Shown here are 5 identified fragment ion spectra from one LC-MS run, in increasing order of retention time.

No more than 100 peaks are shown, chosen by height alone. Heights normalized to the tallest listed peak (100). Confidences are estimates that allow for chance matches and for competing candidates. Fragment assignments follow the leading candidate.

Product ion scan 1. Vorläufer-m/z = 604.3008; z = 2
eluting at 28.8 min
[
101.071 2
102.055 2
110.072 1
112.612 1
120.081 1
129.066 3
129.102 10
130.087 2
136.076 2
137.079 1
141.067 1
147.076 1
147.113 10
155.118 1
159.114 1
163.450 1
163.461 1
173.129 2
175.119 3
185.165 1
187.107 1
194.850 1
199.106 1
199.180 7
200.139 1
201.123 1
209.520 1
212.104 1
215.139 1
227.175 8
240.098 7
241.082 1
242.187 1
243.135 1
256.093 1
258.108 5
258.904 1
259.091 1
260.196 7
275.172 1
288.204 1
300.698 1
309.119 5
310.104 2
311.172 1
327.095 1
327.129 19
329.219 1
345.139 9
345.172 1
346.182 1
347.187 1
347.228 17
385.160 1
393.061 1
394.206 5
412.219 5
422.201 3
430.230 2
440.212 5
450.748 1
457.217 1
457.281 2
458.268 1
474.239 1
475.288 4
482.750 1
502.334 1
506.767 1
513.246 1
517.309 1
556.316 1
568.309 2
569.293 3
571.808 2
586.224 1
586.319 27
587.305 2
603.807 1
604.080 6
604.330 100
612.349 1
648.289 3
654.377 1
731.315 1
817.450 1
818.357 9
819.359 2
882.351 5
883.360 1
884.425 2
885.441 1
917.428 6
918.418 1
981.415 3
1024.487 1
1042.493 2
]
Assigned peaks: y1 = 175.12; y3 = 346.18; y4 = 474.24; y5 = 648.29; y7 = 882.35; y8 = 981.42; b2 = 227.18; y4-17 = 457.22; y7-64 = 818.36; y8-64 = 917.43; a2 = 199.18; immonium Q = 101.07; y7-64+i = 819.36; y7+i = 883.36
Possible identities: {"LLVSM[+15.9949]C[+71.0371]QGNR": "strong, 90%"}
Protein match: Annexin (ANXA7, A0A8D1H0T0)

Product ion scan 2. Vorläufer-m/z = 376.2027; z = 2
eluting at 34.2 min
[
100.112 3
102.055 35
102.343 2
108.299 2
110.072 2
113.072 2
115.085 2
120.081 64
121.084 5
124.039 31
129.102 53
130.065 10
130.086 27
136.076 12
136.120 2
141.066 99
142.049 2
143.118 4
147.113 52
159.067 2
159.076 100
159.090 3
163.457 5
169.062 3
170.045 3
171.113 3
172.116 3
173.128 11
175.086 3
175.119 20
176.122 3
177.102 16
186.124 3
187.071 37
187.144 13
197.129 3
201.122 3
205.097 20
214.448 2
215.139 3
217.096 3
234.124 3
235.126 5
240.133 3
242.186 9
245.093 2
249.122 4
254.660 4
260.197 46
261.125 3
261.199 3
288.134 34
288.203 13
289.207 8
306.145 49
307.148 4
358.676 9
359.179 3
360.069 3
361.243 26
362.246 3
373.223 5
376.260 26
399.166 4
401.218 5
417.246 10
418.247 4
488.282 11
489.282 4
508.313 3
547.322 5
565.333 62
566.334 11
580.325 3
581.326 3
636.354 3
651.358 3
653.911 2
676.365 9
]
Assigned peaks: y1 = 147.11; y2 = 260.20; y3 = 361.24; y4 = 508.31; y4(2+) = 254.66; y5 = 565.33; b2 = 187.07; y1-18 = 129.10; y1-17 = 130.09; y2-18 = 242.19; y5-18 = 547.32; y6-18 = 676.37; b2-18 = 169.06; a2 = 159.08; int(GF-28) = 177.10; int(TL-28) = 187.14; int(TL-18) = 197.13; int(GF) = 205.10; int(TL) = 215.14; int(FT) = 249.12; int(GFT-18) = 288.13; int(GFT) = 306.15; immonium E = 102.06; immonium F = 120.08; immonium F+i = 121.08; y2+i = 261.20; int(GFT)+i = 307.15; y3+i = 362.25; y5+i = 566.33
Possible identities: {"GEGFTLK": "very strong, 98%"}
Modified residues: none
Matched intensity: 65%

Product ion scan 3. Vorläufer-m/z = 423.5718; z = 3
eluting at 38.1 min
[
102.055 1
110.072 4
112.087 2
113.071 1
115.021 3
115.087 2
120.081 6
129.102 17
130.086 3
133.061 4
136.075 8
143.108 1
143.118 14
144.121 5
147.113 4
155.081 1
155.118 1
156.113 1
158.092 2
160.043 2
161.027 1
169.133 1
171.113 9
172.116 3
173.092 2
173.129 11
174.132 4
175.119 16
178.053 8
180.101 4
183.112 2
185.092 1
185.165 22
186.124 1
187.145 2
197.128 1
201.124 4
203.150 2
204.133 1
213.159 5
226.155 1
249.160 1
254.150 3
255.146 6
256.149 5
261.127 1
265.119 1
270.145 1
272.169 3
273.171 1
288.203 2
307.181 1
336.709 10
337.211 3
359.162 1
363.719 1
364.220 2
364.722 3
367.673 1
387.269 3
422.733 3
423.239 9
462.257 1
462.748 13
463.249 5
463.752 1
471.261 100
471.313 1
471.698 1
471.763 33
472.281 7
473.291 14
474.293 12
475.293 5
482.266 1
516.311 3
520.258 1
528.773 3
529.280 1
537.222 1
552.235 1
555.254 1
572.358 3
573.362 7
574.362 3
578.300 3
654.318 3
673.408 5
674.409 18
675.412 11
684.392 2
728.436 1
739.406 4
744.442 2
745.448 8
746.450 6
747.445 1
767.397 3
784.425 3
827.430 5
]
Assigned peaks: y1 = 175.12; y2 = 288.20; y3 = 387.27; y4 = 516.31; y5(2+) = 336.71; y8(2+) = 471.26; y9(2+) = 528.77; y10(2+) = 578.30; b2 = 213.16; b5 = 482.27; y1-17 = 158.09; y7-17 = 827.43; y8-18(2+) = 462.26; y8-17(2+) = 462.75; y9-17(2+) = 520.26; a2 = 185.17; int(PG) = 155.08; int(PGDRE) = 555.25; int(PGDREV) = 654.32; immonium E = 102.06; immonium R-17 = 112.09; y5(2+)+i = 337.21; y8-17(2+)+i = 463.25; y8-17(2+)+2i = 463.75; y8(2+)+i = 471.76
Possible identities: {"LVDPGDREVLR": "very strong, 99%"}
Modified residues: none
Matched intensity: 44%

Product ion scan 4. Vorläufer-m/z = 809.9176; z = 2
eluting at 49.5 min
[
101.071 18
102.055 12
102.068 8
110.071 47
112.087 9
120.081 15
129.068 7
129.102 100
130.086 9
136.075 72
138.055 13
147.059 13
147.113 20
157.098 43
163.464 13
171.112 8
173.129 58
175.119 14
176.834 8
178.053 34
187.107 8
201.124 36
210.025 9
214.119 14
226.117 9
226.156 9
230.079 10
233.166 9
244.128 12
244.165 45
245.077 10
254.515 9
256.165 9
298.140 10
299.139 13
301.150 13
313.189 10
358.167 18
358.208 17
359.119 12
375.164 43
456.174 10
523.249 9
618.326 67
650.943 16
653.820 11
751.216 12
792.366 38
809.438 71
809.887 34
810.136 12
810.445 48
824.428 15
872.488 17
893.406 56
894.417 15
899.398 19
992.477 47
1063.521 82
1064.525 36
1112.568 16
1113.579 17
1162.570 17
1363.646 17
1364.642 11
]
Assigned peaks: y1 = 147.11; y2 = 244.17; y3 = 358.21; y5 = 618.33; y6 = 792.37; y7 = 893.41; y8 = 992.48; y9 = 1063.52; y10 = 1162.57; y12(2+) = 653.82; y13 = 1363.65; b2 = 157.10; b3 = 256.17; b4 = 313.19; y1-17 = 130.09; y2-18 = 226.16; y9-18(2+) = 523.25; a2 = 129.10; int(VA) = 171.11; int(VT-28) = 173.13; int(SV) = 187.11; int(VT) = 201.12; int(VGG) = 214.12; int(GSV-18) = 226.12; int(GSV) = 244.13; int(VGGS) = 301.15; int(PYN) = 375.16; immonium Y = 136.08; y7+i = 894.42; y9+i = 1064.53; y13+i = 1364.64
Possible identities: {"GVVGGSVAVTC[+71.0371]PYNPK": "strong, 90%"}

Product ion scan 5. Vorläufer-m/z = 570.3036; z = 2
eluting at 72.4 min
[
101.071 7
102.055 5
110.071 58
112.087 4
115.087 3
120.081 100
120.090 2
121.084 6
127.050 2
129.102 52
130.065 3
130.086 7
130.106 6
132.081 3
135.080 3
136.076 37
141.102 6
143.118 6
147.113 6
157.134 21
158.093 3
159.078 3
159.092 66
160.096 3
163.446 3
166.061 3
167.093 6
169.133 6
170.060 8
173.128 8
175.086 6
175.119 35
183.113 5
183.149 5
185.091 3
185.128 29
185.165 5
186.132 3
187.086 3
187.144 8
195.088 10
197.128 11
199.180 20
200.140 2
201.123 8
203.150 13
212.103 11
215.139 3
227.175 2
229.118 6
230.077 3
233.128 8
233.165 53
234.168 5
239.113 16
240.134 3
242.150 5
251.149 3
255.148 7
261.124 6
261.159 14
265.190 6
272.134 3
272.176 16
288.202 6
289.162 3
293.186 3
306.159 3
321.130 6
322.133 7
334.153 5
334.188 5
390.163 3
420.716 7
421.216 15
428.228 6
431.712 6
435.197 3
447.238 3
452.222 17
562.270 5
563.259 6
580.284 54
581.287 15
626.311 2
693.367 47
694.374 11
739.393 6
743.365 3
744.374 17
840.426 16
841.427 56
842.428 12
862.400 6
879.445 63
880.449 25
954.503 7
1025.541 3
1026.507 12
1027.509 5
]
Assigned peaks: y1 = 175.12; y2 = 289.16; y3 = 452.22; y4 = 580.28; y5 = 693.37; y6 = 879.45; y7 = 1026.51; b2 = 261.16; b3 = 447.24; y1-17 = 158.09; y2-17 = 272.13; y3-17 = 435.20; y4-18 = 562.27; y4-17 = 563.26; y6-17(2+) = 431.71; a2 = 233.17; int(IQ) = 242.15; int(FW-28) = 306.16; int(FW) = 334.15; int(WIQ) = 428.23; immonium Q = 101.07; immonium R-17 = 112.09; immonium F = 120.08; immonium Y = 136.08; immonium W = 159.09; immonium F+i = 121.08; immonium W+i = 160.10; a2+i = 234.17; y4+i = 581.29; y5+i = 694.37; y6+i = 880.45; y7+i = 1027.51
Possible identities: {"LFWIQYNR": "very strong, 99%"}
Modified residues: none
Matched intensity: 50%

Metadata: Species: Sus scrofa domesticus. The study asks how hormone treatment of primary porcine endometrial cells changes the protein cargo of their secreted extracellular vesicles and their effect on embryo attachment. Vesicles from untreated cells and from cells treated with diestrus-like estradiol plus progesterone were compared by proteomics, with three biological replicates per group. Sample details: strain: primary endometrial cells; material: extracellular vesicles from cell culture medium; medium: DMEM without fetal bovine serum. For digestion, trypsin was used. The data come from Q Exactive.